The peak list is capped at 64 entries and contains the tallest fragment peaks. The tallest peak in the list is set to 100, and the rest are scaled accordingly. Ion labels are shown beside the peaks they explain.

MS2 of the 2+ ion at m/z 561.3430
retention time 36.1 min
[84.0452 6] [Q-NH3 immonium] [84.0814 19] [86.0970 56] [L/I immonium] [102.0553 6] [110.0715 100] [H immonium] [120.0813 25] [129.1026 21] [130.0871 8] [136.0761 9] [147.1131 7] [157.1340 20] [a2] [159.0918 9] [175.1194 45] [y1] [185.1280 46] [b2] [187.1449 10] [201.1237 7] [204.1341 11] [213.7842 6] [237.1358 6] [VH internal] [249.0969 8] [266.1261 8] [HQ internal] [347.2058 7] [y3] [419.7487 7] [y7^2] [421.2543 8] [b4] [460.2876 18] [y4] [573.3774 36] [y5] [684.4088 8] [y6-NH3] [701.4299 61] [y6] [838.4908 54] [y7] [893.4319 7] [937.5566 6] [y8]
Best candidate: LAVHQLLATR
Match confidence: 99%
Modified residues: none
Chemical formula: C50H88N16O13
Monoisotopic mass: 1120.6717 Da
Explained intensity: 76%
Backbone bonds with an ion: 7 of 9
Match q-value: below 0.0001
Measured neutral mass: 1120.671 Da
Residues whose order the peaks leave open: L1-A2, A8-T9

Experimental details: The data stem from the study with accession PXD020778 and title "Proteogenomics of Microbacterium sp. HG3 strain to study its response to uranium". Organism(s): Microbacterium sp. Sample conditions: strain: HG3. Proteolytic enzyme: trypsin. The instrument was Q Exactive HF.